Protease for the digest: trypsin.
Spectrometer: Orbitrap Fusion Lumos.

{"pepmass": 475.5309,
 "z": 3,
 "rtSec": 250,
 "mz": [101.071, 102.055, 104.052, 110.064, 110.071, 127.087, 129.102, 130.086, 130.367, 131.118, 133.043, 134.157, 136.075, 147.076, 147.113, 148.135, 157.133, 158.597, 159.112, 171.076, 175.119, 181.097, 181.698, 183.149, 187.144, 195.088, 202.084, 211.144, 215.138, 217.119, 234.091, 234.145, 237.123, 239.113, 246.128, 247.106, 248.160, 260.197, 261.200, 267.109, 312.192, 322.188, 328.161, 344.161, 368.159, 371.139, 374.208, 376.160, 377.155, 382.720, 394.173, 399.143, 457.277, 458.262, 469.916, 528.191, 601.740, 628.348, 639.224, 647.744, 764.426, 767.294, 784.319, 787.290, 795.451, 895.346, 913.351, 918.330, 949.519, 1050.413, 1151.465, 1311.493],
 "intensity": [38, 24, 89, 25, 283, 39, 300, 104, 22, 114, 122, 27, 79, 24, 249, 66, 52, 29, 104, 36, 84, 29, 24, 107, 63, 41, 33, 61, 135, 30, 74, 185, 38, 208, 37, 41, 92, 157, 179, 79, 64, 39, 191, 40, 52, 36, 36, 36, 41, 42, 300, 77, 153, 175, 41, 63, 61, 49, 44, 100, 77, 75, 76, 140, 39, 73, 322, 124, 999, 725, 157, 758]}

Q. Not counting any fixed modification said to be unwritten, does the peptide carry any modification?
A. Yes, as follows: carbamidomethylation on C2 and carbamidomethylation on C9.

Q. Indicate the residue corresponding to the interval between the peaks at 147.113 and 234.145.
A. The peaks are 87.032 apart, matching serine (S) with residue mass 87.032.

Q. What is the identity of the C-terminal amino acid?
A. Lysine, i.e. K.

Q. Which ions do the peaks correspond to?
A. [(147.113, "y1 +K"), (234.145, "y2 +S"), (394.173, "y3 +C[Carbamidomethyl]"), (784.319, "y6 +QMM"), (913.351, "y7 +E"), (1050.413, "y8 +H"), (1151.465, "y9 +T"), (1311.493, "y10 +C[Carbamidomethyl]"), (129.102, "y1-H2O"), (130.086, "y1-NH3"), (217.119, "y2-NH3"), (376.160, "y3-H2O"), (377.155, "y3-NH3"), (639.224, "y5-NH3"), (767.294, "y6-NH3"), (895.346, "y7-H2O"), (647.744, "y10-NH3(2+)"), (246.128, "a2"), (239.113, "internal-TH"), (267.109, "internal-HE"), (399.143, "internal-C[Carbamidomethyl]TH"), (528.191, "internal-C[Carbamidomethyl]THE"), (101.071, "immonium Q"), (102.055, "immonium E"), (104.052, "immonium M"), (110.071, "immonium H"), (133.043, "immonium C(cam)")]

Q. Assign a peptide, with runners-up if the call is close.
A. LC[Carbamidomethyl]THEQMMC[Carbamidomethyl]SK, 0.99

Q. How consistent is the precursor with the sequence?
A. The expected m/z is 475.5312, making the error -0.5 ppm.

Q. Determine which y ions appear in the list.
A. y1, y2, y3, y6, y7, y8, y9 and y10.